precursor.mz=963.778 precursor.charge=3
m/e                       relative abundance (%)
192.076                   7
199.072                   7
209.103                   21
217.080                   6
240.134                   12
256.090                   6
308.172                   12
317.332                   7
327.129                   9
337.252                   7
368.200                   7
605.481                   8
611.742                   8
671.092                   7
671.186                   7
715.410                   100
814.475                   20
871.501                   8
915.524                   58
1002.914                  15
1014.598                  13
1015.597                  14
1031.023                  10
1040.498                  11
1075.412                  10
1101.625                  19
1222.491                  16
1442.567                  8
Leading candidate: AHVSYMTDGDFYGSEQSVTVPAATTVR (0.90)
Modifications: none
Monoisotopic mass: 2888.3287 Da
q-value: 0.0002
Protein match: Isocitrate dehydrogenase [NADP] (icd, Q8KFH5)
Residues: 172-198
Stretches of unproven order: A1-H2, S4-Q16, P21-R27
Peak identities: 199.072 TD-18 internal, 209.103 b2, 217.080 TD internal, 240.134 PAA internal, 308.172 b3, 715.410 y7, 814.475 y8, 915.524 y9, 1014.598 y10, 1015.597 y10 iso1, 1101.625 y11

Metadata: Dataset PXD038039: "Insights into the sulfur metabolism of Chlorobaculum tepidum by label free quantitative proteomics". Organism: Chlorobaculum tepidum TLS. Experimental condition: material: whole cell lysate; time: 20 hours post incubation. Enzymatic digestion was performed using trypsin. The data were collected using HCD fragmentation.